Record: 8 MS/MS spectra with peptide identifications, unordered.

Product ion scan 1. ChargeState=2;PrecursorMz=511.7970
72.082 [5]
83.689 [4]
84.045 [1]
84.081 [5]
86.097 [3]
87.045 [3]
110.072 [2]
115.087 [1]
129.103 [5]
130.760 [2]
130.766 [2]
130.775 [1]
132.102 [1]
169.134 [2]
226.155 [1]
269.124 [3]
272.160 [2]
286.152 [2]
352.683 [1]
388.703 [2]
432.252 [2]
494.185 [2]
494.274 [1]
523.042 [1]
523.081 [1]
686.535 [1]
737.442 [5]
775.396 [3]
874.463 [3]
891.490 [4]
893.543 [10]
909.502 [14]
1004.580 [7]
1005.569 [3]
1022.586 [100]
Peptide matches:
- ERHARAAVL 90%
Matched peaks: {"72.082": "imm. V", "84.045": "imm. E-H2O", "86.097": "imm. L/I", "110.072": "imm. H", "132.102": "y1", "269.124": "b2-NH3", "286.152": "b2", "352.683": "b6-NH3^2", "737.442": "y7", "775.396": "b7-NH3", "874.463": "b8-NH3", "891.490": "b8", "893.543": "y8", "1022.586": "precursor"}

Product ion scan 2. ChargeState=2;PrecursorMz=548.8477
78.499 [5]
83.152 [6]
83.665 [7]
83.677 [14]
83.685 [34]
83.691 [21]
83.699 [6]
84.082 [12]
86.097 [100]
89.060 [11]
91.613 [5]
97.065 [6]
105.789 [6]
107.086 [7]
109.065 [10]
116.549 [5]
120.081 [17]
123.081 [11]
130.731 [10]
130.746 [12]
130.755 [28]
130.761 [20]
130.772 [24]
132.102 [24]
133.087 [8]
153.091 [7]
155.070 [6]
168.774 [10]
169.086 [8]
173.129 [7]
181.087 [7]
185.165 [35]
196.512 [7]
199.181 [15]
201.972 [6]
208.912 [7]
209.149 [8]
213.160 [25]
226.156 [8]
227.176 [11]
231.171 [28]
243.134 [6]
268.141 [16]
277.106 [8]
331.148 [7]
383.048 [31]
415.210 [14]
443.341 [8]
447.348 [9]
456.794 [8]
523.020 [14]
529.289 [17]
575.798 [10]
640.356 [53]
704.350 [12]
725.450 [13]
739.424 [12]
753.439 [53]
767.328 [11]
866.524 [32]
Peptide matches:
- (pyro)-QRFPKILVL 99%
Matched peaks: {"84.082": "imm. K-NH3", "86.097": "imm. L/I", "120.081": "imm. F", "132.102": "y1", "213.160": "y2-H2O", "231.171": "y2", "268.141": "b2", "415.210": "b3", "640.356": "b5", "725.450": "a6", "753.439": "b6", "866.524": "b7"}

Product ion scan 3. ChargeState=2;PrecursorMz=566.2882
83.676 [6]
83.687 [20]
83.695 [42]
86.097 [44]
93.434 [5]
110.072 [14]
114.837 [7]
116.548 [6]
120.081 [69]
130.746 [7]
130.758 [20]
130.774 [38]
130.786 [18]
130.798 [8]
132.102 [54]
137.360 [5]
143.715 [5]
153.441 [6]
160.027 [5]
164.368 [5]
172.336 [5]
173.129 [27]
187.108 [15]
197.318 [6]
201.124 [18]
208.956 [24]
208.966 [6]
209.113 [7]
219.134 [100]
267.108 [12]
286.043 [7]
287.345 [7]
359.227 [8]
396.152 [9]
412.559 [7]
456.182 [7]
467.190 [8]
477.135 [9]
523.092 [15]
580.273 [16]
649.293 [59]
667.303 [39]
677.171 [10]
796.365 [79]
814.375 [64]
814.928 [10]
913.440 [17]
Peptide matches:
- HEEALSFVSL 99%
Matched peaks: {"86.097": "imm. L/I", "110.072": "imm. H", "120.081": "imm. F", "132.102": "y1", "187.108": "int(VS)", "201.124": "y2-H2O", "219.134": "y2", "267.108": "b2", "396.152": "b3", "467.190": "b4", "580.273": "b5", "649.293": "b6-H2O", "667.303": "b6", "796.365": "b7-H2O", "814.375": "b7", "913.440": "b8"}

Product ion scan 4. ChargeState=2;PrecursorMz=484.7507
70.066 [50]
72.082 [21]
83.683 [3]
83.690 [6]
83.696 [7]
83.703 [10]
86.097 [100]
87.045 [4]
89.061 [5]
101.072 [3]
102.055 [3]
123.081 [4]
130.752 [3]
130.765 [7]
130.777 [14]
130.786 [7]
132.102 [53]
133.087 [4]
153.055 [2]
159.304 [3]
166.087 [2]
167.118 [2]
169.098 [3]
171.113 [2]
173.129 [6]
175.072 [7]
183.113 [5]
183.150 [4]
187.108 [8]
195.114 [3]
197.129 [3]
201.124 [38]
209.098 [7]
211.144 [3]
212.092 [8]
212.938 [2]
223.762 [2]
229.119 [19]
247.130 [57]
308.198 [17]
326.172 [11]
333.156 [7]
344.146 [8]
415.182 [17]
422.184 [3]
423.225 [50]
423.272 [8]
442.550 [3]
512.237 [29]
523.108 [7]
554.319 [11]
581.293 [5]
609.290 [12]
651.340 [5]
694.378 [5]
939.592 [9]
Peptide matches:
- VEDAPPIDL 99%
Matched peaks: {"70.066": "imm. P", "72.082": "imm. V", "86.097": "imm. L/I", "102.055": "imm. E", "132.102": "y1", "167.118": "int(PP-CO)", "169.098": "int(AP)", "183.150": "int(PI-CO)", "195.114": "int(PP)", "201.124": "a2", "211.144": "int(PI)", "229.119": "b2", "247.130": "y2", "308.198": "int(PPI)", "326.172": "int(PID)", "344.146": "b3", "415.182": "b4", "423.225": "int(PPID)", "512.237": "b5", "554.319": "y5", "581.293": "a6", "609.290": "b6"}

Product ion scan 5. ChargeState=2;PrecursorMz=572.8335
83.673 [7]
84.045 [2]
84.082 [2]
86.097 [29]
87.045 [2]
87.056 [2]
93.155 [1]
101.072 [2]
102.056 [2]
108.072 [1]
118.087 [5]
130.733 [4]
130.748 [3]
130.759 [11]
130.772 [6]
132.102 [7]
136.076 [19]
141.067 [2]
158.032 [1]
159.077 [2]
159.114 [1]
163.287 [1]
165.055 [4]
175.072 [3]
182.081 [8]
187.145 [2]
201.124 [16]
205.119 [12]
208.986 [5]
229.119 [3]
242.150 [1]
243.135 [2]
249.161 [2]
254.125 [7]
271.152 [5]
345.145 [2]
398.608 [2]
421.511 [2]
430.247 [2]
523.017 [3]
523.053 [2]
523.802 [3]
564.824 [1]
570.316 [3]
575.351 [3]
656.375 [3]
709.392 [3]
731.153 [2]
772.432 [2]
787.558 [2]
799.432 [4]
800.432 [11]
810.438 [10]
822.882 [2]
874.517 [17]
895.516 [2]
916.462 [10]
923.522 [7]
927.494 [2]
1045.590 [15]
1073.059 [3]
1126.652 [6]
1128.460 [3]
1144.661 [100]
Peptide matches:
- NRWLRTISV 98%
Matched peaks: {"86.097": "imm. L/I", "87.056": "a1", "118.087": "y1", "205.119": "y2", "254.125": "b2-NH3", "271.152": "b2", "570.316": "b4", "575.351": "y5", "709.392": "b5-NH3", "810.438": "b6-NH3", "874.517": "y7", "923.522": "b7-NH3", "1144.661": "precursor"}

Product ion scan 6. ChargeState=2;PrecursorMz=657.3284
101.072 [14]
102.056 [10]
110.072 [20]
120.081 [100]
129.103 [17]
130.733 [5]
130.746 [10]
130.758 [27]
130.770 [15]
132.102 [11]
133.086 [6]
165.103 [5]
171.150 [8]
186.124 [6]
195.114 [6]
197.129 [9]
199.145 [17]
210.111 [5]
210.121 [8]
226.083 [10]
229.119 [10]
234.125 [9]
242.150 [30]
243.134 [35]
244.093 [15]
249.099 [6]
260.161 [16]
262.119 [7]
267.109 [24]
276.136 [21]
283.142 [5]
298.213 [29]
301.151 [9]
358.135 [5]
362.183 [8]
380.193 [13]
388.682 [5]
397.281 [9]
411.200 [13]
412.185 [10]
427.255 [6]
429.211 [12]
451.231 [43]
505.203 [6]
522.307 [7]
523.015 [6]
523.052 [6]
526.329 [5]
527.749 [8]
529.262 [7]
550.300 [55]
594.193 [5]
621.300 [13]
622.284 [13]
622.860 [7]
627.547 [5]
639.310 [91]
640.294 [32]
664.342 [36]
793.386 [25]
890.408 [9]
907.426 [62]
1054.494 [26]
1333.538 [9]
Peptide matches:
- HEIAVNENFQL 99%
Matched peaks: {"101.072": "imm. Q", "102.056": "imm. E", "110.072": "imm. H", "120.081": "imm. F", "132.102": "y1", "226.083": "int(NE-H2O)", "234.125": "int(NF-CO)", "242.150": "y2-H2O", "243.134": "y2-NH3", "244.093": "int(NE)", "249.099": "b2-H2O", "260.161": "y2", "262.119": "int(NF)", "267.109": "b2", "276.136": "int(FQ)", "358.135": "int(NEN)", "362.183": "b3-H2O", "380.193": "b3", "388.682": "b7-NH3^2", "451.231": "b4", "505.203": "int(NENF)", "522.307": "a5", "527.749": "b9^2", "550.300": "b5", "664.342": "b6", "793.386": "b7", "890.408": "b8-NH3", "907.426": "b8", "1054.494": "b9"}

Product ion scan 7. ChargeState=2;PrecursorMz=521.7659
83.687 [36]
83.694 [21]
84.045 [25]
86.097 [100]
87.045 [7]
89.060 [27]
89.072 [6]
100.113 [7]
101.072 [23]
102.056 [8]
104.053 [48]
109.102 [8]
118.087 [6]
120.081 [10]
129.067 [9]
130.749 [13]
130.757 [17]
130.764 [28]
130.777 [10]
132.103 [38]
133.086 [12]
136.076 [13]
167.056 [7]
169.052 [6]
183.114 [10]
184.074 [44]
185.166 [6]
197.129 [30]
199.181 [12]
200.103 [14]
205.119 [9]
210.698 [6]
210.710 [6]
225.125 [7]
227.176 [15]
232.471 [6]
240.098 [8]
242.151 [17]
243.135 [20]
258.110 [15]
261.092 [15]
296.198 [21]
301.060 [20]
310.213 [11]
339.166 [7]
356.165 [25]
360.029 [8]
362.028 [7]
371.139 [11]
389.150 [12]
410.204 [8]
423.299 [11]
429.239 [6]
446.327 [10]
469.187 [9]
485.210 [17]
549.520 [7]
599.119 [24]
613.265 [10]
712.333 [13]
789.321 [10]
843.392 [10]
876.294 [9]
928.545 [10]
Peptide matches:
- (pyro)-QLMEQVAQL 99%
Matched peaks: {"84.045": "a1", "86.097": "imm. L/I", "101.072": "imm. Q", "102.056": "imm. E", "104.053": "imm. M", "132.103": "y1", "197.129": "a2", "225.125": "b2", "242.151": "y2-H2O", "243.135": "y2-NH3", "356.165": "b3", "371.139": "int(MEQ-H2O)", "389.150": "int(MEQ)", "485.210": "b4", "613.265": "b5", "712.333": "b6"}

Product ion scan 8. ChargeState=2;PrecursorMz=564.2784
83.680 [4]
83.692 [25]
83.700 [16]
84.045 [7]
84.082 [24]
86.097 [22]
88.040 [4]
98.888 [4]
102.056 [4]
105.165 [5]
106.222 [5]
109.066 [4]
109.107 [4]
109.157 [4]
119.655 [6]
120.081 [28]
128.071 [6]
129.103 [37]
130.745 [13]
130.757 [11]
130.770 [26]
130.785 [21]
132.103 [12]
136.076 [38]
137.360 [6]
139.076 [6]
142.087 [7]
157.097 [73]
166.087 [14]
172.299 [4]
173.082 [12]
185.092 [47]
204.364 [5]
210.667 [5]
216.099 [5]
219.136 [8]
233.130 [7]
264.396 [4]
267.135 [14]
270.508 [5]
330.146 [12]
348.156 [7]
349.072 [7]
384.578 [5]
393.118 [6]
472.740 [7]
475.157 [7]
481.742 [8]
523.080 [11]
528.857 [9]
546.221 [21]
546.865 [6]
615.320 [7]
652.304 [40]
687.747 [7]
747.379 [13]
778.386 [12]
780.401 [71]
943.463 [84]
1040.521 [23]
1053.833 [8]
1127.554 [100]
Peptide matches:
- SPYKRDNTF 99%
Matched peaks: {"84.082": "imm. K-NH3", "88.040": "imm. D", "120.081": "imm. F", "136.076": "imm. Y", "157.097": "a2", "166.087": "y1", "185.092": "b2", "216.099": "int(NT)", "267.135": "y2", "330.146": "b3-H2O", "348.156": "b3", "472.740": "b8-H2O^2", "481.742": "b8^2", "615.320": "b5-NH3", "652.304": "y5", "747.379": "b6", "780.401": "y6", "943.463": "y7", "1040.521": "y8", "1127.554": "precursor"}

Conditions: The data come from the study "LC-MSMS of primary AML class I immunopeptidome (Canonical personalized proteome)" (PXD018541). Species: Homo sapiens. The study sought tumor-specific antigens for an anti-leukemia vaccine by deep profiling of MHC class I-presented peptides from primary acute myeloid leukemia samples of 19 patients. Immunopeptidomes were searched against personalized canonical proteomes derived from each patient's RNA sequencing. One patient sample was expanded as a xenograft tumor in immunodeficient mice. Digestion protocol: none (no protease). Data acquired on Q Exactive HF.